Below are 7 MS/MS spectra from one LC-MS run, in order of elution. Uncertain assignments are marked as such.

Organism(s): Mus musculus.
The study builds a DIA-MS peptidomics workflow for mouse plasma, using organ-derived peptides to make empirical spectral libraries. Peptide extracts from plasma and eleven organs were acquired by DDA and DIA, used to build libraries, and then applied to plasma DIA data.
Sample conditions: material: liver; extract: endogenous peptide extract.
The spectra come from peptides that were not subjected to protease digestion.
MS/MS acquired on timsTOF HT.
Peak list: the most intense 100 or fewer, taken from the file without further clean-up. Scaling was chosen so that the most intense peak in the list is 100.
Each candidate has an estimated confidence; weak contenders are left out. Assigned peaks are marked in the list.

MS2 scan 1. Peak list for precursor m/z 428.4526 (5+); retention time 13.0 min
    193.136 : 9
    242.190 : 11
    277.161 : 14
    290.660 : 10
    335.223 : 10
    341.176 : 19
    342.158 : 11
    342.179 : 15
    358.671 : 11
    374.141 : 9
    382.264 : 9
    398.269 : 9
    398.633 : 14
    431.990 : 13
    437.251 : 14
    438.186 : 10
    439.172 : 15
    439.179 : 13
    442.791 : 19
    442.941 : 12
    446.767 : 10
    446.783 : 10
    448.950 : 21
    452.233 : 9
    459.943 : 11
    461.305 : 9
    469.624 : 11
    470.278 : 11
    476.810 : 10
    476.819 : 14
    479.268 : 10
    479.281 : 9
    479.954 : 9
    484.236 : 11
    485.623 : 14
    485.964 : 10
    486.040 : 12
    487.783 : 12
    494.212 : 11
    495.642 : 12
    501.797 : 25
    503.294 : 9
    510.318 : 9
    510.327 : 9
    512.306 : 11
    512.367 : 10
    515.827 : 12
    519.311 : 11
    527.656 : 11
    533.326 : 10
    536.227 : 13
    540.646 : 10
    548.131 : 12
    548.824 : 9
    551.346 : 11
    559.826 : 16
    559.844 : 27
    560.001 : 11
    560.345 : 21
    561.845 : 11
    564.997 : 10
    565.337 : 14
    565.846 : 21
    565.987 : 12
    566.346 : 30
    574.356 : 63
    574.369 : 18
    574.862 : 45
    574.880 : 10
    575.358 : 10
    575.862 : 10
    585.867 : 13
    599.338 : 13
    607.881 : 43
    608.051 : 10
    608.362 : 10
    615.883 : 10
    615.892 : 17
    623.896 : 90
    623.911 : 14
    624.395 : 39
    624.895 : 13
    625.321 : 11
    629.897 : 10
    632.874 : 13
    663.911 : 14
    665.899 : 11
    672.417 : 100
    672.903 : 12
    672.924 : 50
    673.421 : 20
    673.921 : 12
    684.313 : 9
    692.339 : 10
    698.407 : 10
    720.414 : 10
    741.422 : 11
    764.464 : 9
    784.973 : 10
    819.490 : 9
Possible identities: no confident match

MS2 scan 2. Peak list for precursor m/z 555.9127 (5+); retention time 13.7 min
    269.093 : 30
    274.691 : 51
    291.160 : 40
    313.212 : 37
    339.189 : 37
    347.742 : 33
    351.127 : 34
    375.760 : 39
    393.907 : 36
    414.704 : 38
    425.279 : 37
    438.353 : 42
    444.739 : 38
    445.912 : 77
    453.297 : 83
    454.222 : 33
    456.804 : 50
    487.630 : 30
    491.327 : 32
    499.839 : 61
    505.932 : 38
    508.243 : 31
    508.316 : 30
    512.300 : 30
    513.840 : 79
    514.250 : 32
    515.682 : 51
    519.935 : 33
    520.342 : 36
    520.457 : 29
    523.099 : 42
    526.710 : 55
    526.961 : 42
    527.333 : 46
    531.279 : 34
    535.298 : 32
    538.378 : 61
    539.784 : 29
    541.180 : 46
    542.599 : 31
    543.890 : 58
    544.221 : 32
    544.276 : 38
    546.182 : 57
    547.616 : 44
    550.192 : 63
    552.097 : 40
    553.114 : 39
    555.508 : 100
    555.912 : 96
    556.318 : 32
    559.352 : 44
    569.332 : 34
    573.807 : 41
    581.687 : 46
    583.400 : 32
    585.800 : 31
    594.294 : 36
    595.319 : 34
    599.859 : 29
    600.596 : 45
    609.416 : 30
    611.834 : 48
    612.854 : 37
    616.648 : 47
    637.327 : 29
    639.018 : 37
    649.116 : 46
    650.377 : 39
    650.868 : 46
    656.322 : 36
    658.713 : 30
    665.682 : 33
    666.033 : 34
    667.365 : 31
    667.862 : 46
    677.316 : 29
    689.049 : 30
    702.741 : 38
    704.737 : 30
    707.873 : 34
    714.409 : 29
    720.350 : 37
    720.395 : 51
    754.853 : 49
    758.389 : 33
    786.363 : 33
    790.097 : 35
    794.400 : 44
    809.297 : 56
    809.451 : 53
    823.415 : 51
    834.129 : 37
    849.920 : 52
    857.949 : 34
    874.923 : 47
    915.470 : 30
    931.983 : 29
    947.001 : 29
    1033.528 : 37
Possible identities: no peptide assigned

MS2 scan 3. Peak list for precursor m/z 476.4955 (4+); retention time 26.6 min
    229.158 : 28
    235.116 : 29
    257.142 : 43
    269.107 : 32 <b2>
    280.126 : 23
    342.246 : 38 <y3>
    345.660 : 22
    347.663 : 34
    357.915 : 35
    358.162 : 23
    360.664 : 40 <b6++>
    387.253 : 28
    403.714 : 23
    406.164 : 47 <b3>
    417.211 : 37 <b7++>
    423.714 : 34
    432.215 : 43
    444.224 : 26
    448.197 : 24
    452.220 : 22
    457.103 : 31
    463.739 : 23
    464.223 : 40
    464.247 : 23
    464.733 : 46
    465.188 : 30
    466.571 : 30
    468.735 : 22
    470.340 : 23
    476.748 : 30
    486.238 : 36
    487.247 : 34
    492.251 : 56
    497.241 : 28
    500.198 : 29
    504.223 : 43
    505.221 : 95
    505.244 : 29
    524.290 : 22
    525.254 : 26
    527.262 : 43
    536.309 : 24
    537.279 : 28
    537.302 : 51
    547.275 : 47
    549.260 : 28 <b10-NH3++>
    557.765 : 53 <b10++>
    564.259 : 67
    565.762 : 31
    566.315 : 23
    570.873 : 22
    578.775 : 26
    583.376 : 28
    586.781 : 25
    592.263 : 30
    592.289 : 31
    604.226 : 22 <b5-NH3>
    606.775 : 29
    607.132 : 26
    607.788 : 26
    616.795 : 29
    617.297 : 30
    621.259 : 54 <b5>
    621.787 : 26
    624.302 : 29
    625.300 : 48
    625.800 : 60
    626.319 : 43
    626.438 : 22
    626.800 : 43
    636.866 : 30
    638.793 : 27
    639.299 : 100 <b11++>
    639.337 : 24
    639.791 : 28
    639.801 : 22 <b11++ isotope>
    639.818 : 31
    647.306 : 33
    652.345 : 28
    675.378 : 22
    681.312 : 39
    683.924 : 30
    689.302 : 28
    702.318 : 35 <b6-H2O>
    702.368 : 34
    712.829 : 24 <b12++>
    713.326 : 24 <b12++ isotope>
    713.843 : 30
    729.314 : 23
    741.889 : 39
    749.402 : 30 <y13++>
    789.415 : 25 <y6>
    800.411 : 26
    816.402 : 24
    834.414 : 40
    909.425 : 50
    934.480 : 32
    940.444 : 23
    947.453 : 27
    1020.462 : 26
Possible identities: {"MHHQSVLHSGYFHPLL": "99%"}
Calculated mass: 1901.9359 Da
Intensity explained: 18%
Protein: Delta-aminolevulinic acid dehydratase (Alad, P10518)

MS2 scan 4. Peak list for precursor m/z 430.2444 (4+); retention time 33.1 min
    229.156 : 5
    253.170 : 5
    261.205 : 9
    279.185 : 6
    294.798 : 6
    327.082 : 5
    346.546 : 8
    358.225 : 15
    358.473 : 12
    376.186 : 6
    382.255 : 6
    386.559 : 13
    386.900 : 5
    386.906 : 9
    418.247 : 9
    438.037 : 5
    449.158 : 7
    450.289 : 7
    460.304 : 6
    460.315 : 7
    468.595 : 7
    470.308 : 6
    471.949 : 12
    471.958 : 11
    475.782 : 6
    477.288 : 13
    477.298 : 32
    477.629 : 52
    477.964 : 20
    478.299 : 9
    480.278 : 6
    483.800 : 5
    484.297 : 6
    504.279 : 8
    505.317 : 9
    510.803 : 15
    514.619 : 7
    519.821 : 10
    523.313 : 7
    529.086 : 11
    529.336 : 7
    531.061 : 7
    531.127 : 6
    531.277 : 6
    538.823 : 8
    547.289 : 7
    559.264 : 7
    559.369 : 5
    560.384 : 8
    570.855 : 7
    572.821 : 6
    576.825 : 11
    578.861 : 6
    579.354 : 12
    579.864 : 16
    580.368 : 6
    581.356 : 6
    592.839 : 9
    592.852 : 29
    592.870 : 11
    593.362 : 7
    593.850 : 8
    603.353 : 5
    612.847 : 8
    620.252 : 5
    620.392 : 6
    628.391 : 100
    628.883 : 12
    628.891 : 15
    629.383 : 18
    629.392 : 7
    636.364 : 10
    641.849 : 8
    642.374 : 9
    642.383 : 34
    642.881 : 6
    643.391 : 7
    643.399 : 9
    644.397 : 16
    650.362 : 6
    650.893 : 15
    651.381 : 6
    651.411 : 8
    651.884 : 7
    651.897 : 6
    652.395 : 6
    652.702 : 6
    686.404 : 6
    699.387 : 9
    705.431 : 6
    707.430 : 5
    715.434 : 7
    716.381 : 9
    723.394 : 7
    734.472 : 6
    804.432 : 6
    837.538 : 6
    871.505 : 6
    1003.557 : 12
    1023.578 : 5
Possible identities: not identified

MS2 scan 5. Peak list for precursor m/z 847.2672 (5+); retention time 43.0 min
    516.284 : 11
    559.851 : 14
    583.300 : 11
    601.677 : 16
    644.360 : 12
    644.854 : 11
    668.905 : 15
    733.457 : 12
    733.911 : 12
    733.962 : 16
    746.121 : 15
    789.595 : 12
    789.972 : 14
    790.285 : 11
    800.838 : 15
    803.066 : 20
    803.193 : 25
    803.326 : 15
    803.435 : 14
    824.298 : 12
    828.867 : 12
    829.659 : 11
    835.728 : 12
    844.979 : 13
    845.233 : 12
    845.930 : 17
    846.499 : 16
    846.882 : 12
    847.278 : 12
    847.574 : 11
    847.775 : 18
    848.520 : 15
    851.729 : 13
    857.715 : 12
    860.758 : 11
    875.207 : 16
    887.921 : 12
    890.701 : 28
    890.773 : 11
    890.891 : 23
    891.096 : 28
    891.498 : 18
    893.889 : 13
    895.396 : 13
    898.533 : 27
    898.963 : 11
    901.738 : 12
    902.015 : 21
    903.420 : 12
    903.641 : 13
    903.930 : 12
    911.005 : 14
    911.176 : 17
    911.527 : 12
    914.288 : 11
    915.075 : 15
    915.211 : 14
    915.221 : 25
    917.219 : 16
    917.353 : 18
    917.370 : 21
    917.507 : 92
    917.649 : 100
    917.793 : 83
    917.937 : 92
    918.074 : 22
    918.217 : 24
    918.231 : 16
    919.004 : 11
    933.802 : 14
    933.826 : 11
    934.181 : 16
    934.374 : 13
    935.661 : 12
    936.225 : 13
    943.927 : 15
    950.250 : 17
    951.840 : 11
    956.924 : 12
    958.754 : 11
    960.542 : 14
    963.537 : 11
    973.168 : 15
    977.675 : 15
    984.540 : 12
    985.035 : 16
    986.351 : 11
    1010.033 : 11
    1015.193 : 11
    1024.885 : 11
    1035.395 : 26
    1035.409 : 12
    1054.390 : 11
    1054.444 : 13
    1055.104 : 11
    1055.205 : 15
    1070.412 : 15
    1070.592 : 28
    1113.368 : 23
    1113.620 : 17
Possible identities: unidentified

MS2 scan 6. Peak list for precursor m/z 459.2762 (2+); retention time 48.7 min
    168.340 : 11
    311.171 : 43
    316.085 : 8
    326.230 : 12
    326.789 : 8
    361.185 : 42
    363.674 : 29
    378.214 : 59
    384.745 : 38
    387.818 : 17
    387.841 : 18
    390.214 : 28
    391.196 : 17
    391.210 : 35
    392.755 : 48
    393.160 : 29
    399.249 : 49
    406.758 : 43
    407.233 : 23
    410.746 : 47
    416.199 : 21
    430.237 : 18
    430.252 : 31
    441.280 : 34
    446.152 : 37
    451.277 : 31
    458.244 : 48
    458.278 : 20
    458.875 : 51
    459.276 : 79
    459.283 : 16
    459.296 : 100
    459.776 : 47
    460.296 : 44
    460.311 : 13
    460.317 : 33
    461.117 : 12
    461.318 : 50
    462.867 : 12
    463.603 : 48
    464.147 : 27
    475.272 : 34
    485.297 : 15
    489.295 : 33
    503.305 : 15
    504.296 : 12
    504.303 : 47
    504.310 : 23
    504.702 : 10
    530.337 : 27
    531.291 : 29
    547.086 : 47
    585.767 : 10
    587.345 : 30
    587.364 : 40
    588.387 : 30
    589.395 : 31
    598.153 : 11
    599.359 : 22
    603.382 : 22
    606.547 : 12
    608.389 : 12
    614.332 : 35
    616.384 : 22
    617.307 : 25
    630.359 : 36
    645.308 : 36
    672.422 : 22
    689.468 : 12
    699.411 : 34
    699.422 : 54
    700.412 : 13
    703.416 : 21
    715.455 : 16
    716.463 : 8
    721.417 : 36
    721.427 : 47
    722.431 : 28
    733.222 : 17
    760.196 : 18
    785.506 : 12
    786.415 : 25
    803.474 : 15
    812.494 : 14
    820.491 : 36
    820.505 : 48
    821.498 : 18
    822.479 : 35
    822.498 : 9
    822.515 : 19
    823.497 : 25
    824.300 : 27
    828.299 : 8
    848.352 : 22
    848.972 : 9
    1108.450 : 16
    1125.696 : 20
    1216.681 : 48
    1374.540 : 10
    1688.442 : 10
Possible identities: unknown

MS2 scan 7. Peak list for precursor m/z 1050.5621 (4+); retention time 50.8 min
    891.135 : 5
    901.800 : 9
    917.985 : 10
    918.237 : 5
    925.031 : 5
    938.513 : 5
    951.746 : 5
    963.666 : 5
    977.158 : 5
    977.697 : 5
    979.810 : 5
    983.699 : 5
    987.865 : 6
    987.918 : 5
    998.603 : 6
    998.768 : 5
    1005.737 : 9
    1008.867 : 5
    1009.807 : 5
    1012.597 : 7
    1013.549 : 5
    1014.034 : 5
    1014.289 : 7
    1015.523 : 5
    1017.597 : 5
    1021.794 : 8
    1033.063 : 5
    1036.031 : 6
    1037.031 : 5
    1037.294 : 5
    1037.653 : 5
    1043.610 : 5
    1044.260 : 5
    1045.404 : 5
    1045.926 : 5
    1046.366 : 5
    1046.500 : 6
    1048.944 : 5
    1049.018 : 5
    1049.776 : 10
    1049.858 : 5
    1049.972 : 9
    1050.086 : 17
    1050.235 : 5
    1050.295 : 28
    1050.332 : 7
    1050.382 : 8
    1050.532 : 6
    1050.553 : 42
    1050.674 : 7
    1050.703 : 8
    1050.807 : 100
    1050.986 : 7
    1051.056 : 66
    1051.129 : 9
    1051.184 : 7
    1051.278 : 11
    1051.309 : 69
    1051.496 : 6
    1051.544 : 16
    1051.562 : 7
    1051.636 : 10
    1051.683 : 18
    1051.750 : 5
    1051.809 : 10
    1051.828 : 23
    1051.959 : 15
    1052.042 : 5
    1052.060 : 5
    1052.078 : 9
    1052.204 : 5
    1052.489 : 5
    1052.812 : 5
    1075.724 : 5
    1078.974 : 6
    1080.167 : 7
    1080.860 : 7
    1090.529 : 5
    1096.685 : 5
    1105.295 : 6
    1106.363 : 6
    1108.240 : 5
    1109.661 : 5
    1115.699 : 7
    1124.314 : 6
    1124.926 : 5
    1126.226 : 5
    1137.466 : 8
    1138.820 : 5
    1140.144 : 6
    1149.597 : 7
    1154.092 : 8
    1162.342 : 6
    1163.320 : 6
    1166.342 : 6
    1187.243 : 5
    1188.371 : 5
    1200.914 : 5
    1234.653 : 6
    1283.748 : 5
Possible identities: no peptide assigned